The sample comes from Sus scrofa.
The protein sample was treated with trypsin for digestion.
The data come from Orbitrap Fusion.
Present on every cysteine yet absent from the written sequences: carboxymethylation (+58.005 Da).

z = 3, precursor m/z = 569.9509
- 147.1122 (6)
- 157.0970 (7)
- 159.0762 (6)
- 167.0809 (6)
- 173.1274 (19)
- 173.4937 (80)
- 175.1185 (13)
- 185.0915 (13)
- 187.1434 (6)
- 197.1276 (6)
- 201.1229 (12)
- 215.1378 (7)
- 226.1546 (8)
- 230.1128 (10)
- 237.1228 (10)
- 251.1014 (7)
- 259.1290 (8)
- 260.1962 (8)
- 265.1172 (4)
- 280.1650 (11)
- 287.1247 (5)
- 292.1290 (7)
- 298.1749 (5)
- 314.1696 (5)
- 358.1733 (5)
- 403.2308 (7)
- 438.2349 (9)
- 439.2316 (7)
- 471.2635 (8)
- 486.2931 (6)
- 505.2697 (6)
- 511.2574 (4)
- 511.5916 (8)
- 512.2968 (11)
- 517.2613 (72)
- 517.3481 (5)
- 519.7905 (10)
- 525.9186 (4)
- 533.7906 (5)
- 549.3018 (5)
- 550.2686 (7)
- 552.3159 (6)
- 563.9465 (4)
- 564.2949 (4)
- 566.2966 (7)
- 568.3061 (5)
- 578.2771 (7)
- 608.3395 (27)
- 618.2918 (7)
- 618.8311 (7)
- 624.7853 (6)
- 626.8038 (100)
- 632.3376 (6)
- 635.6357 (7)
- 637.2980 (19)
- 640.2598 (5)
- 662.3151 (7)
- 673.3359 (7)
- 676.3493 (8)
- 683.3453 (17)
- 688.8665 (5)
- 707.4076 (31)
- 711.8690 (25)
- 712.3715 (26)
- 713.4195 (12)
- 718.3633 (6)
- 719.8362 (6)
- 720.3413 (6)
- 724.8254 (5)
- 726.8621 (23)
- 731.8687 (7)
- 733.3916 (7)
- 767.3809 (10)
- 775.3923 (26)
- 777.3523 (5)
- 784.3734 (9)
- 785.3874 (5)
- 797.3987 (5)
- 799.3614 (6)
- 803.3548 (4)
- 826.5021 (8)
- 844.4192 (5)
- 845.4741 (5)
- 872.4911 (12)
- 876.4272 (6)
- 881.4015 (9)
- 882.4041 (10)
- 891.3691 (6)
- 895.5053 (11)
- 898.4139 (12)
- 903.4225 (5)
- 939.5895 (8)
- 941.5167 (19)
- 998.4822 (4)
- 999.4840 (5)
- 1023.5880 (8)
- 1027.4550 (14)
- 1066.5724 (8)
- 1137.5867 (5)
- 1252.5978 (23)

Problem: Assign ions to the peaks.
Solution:
626.8038  y10²⁺
517.2613  y13³⁺
775.3923  y13²⁺
1252.5978  y10
726.8621  y12²⁺
637.2980  y5
683.3453  y11²⁺
1027.4550  y8
175.1185  y1
898.4139  y7
280.1650  int PSI-H2O
784.3734  y6
438.2349  b5-H2O
578.2771  y9²⁺
618.2918  y10-NH3²⁺
550.2686  y4
159.0762  b2
298.1749  int PSI
563.9465  precursor-H2O³⁺

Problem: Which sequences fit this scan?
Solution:
  SAPSIPKENFSCLTR	99%
Further peaks fit a co-eluting peptide: NKDPLNDTVVGLYQK/3 at m/z 568.64, with y1 147.1122, b3 358.1733, b5 568.3061, y5 608.3395, y6 707.4076